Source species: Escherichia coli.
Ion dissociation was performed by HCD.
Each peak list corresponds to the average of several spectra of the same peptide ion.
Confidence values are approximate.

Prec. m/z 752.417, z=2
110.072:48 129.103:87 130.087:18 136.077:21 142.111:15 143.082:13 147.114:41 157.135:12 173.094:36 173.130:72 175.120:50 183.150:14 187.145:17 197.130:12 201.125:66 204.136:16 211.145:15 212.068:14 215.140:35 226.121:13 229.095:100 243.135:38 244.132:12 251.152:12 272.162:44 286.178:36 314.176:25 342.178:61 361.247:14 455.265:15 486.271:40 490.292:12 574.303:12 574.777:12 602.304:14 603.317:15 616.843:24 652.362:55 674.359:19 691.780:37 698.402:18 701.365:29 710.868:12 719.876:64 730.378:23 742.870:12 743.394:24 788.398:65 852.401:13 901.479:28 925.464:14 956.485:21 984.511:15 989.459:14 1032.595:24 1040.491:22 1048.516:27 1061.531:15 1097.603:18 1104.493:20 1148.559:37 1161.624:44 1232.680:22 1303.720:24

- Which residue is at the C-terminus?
  That is lysine (K).

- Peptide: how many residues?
  It contains 14 residues.

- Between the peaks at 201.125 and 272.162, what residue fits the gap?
  For a gap of 71.037, the match is alanine (A), with residue mass 71.037.

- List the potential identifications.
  {"SLAAEDSKLVETLK": "secure"}

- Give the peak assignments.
  y1-H2O 129.103 | a2 173.130 | b2 201.125 | y12++ 652.362 | b3 272.162 | y1 147.114 | y9 1032.595 | y11++ 616.843 | y12 1303.720 | y11 1232.680 | y1-NH3 130.087 | y3 361.247 | y4 490.292